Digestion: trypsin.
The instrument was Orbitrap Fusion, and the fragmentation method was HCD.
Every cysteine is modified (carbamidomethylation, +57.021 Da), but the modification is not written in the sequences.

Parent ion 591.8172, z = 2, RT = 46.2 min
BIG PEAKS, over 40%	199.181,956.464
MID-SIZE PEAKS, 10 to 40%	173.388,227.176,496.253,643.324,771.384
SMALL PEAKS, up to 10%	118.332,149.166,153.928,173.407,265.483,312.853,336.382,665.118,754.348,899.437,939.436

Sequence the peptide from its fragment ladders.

Given a precursor m/z of 591.8172 and a charge of 2+, the neutral mass equals 1181.620 Da.

y series read C-terminus first; origin at water plus a proton (19.018):
y? 496.253: +477.235 = a gap, left open
y? 643.324: +147.071 = F
y? 771.384: +128.060 = Q
y? 899.437: +128.053 = Q
y? 956.464: +57.027 = G
Whole peptide (MH+) minus the last y ion: 226.16 = a gap consistent with L/I + L/I

Result: {226.16}GQQF{477.235}, incomplete where a mass is shown.

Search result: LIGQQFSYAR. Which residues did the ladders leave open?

LI accounts for the 226.16 gap (calc. 226.168).
SYAR accounts for the 477.235 gap (calc. 477.234).
Total: 1181.619 Da calculated, 1181.620 Da from the precursor.

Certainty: 0.99
Fragment matches:
mz,ion
199.181,a2
227.176,b2
496.253,y4
643.324,y5
754.348,y6-NH3
771.384,y6
899.437,y7
939.436,y8-NH3
956.464,y8